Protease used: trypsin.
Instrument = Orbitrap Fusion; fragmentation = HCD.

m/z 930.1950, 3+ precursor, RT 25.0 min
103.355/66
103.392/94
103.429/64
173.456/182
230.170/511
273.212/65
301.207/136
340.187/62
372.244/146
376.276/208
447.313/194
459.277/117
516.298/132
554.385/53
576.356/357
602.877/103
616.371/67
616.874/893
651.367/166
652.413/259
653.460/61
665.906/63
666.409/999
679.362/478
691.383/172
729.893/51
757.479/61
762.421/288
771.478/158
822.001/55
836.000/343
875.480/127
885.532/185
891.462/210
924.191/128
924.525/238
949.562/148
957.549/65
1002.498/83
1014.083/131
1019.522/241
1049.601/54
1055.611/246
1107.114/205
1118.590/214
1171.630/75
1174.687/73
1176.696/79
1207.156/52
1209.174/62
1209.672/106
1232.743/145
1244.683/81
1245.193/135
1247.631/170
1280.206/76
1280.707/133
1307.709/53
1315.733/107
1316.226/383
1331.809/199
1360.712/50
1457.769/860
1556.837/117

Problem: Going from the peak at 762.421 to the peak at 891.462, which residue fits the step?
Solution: Peak-to-peak difference 129.041; matches glutamate (E), residue mass 129.043.

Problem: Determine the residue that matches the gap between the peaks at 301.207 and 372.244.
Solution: Delta = 71.037; match: alanine (A) (residue mass 71.037).

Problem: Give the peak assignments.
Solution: y(1) (376.276), y(2) (447.313), y(3) (576.356), y(4) (691.383), y(5) (762.421), y(6) (891.462), y(7) (1019.522), y(8) (1118.590), y(9) (1247.631), y(10) (1360.712), y(11) (1457.769), y(12) (1556.837), y(13)^2 (957.549), y(15)^2 (1055.611), y(18)^2 (1209.174), y(19)^2 (1244.683), b(1) (301.207), b(2) (372.244), b(3) (459.277), b(4) (516.298), b(5) (679.362), b(7) (875.480), b(8) (1232.743), b(8)^2 (616.874), b(9) (1331.809), b(9)^2 (666.409), b(11)^2 (771.478), b(12)^2 (836.000), b(13)^2 (885.532), b(14)^2 (949.562), b(15)^2 (1014.083), b(16)^2 (1049.601), b(17)^2 (1107.114), b(18)^2 (1171.630), b(19)^2 (1207.156), y(7)-NH3 (1002.498), a(1) (273.212), a(5) (651.367), precursor-H2O^3 (924.191), precursor-NH3^3 (924.525), internal PLE (340.187), internal PVK[TMT6plex] (554.385), intact tag (230.170), y(18)^2 isotope (1209.672), y(19)^2 isotope (1245.193)

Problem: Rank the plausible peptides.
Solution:
- [TMT6plex]-AASGYPVK[TMT6plex]VPLEVQEADEAK[TMT6plex]: 0.99

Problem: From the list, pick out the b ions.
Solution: b1, b2, b3, b4, b5, b7, b8, b9, b11, b12, b13, b14, b15, b16, b17, b18 and b19.

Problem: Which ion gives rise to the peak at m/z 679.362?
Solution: The m/z 679.362 peak is b(5), meaning the first 5 residues (AASGY), charge 1+.